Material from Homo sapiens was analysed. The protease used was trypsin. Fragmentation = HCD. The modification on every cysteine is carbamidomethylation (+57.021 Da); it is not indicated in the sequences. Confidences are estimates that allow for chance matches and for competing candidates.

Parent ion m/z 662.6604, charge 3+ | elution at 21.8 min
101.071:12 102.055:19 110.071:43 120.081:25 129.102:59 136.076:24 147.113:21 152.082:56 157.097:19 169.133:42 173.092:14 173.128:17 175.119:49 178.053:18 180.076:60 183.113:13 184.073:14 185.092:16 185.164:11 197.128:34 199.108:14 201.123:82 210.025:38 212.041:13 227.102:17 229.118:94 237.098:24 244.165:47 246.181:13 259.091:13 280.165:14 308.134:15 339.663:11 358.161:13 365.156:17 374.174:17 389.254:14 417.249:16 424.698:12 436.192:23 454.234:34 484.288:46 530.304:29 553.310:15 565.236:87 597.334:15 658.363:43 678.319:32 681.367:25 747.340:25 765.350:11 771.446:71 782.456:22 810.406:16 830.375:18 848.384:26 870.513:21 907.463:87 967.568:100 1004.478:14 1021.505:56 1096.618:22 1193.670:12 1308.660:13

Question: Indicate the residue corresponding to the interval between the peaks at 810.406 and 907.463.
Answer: It works out to 97.057, which fits proline (P) (residue mass 97.053).

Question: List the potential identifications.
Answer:
#1 [Acetyl]-HGAGAEISTVNPEQYSKR - 0.99

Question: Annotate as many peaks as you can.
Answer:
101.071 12 immonium Q
102.055 19 immonium E
110.071 43 immonium H
120.081 25 ?
129.102 59 ?
136.076 24 immonium Y
147.113 21 ?
152.082 56 a1
157.097 19 ?
169.133 42 ?
173.092 14 ?
173.128 17 internal IS-CO
175.119 49 y1
178.053 18 ?
180.076 60 b1
183.113 13 internal IS-H2O
184.073 14 ?
185.092 16 ?
185.164 11 ?
197.128 34 ?
199.108 14 internal PE-CO
201.123 82 internal IS
210.025 38 ?
212.041 13 ?
227.102 17 internal PE
229.118 94 ?
237.098 24 b2
244.165 47 ?
246.181 13 ?
259.091 13 ?
280.165 14 ?
308.134 15 b3
339.663 11 b7++
358.161 13 ?
365.156 17 b4
374.174 17 b8-H2O++
389.254 14 ?
417.249 16 ?
424.698 12 b9-H2O++
436.192 23 b5
454.234 34 y7++
484.288 46 ?
530.304 29 ?
553.310 15 y4
565.236 87 b6
597.334 15 ?
658.363 43 ?
678.319 32 b7
681.367 25 y5
747.340 25 b8-H2O
765.350 11 b8
771.446 71 ?
782.456 22 ?
810.406 16 y6
830.375 18 ?
848.384 26 b9-H2O
870.513 21 ?
907.463 87 y7
967.568 100 ?
1004.478 14 y8-NH3
1021.505 56 y8
1096.618 22 ?
1193.670 12 ?
1308.660 13 y11
Further peaks fit a co-eluting peptide: VEEPVLQNQIR, charge 2, m/z 662.86; its peaks: 229.118 b2, 358.161 b3, 530.304 y4, 658.363 y5, 771.446 y6, 870.513 y7, 967.568 y8